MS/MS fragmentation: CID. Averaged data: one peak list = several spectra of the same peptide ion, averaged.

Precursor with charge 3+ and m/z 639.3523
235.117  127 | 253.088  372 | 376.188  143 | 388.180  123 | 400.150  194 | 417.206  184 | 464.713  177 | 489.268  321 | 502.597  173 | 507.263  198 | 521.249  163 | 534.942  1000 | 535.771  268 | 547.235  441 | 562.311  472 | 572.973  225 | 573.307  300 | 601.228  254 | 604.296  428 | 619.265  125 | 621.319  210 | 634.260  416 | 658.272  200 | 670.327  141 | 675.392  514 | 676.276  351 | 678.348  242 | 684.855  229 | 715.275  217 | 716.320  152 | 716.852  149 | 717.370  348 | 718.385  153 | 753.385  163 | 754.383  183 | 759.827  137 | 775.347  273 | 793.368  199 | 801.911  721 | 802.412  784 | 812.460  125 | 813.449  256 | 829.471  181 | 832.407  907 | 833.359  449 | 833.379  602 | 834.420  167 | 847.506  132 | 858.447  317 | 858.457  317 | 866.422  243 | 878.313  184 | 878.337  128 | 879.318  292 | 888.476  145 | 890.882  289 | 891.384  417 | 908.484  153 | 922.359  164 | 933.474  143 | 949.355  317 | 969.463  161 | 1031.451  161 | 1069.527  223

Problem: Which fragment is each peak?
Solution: y5 = 562.31, y6 +I = 675.39, y7 +H = 812.46, y9 +PC(cam) = 1069.53, y12++ +VTV = 684.86, y13++ +H = 753.39, y14++ +P = 801.91, y14+++ = 534.94, y15++ +L = 858.46, b11++ = 621.32, b8-H2O = 829.47, b13-H2O++ = 718.39, y14++ iso1 = 802.41

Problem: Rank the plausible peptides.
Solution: SLLPHVTVPC(cam)HIVQSTK (confident)